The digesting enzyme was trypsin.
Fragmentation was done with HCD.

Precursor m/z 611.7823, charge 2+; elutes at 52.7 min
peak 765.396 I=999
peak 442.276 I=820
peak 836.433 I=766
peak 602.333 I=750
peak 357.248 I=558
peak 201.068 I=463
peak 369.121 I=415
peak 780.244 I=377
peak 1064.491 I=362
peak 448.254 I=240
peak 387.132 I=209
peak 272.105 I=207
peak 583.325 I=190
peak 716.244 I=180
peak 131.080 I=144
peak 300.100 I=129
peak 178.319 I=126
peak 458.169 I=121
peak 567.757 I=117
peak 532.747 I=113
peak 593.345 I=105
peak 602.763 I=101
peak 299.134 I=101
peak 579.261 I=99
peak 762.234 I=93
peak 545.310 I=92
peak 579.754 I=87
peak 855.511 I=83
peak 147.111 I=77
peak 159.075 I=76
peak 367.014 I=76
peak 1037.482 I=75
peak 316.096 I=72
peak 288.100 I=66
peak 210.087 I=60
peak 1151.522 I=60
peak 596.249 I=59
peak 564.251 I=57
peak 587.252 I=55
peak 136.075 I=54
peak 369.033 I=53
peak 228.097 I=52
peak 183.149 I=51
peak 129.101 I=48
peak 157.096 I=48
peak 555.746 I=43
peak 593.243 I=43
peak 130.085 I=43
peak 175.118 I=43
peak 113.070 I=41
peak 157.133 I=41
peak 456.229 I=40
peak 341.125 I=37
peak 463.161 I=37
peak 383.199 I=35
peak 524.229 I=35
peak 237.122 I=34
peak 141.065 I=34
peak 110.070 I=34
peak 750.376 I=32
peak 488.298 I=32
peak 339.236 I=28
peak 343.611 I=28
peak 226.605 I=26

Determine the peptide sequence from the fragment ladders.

With a charge of 2+, the precursor at m/z 611.7823 amounts to 1221.550 Da as a neutral molecule.

y series read C-terminus first; origin at water plus a proton (19.018):
y1 147.111: +128.093 = K
y3 357.248: +210.137 = a gap (could be L/I + P, in either order)
y5 545.310: +188.062 = a gap (could be G + M, or S + T, in either order)
y6 602.333: +57.023 = G
y7 765.396: +163.063 = Y
y8 836.433: +71.037 = A
y9 1064.491: +228.058 = C(+125.05)
y10 1151.522: +87.031 = S
Whole peptide (MH+) minus the last y ion: 71.04 = A

b ladder from the N-terminus, baseline proton = 1.007:
b2 159.075: +158.068 = a gap (could be A + S, or G + T, in either order)
b3 387.132: +228.057 = C(+125.05)
b4 458.169: +71.037 = A

Reading, N- to C-terminus: ASC[Nethylmaleimide]AYG[188.062][210.137]K (unresolved stretches are given as masses).

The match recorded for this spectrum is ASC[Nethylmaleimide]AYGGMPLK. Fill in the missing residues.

GM weighs 188.062, for the gap of 188.062.
PL weighs 210.137, for the gap of 210.137.
Its calculated mass is 1221.552 Da, and the precursor gives 1221.550.

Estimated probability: 99%
Explained peaks:
147.111  y1
357.248  y3
545.310  y5
602.333  y6
765.396  y7
383.199  y7++
836.433  y8
1064.491  y9
532.747  y9++
1151.522  y10
159.075  b2
387.132  b3
458.169  b4
129.101  y1-H2O
130.085  y1-NH3
339.236  y3-H2O
524.229  y9-NH3++
567.757  y10-NH3++
141.065  b2-H2O
369.121  b3-H2O
131.080  a2
272.105  internal C[Nethylmaleimide]A-CO
288.100  internal SC[Nethylmaleimide]-CO
300.100  internal C[Nethylmaleimide]A
316.096  internal SC[Nethylmaleimide]
463.161  internal C[Nethylmaleimide]AY
136.075  imm Y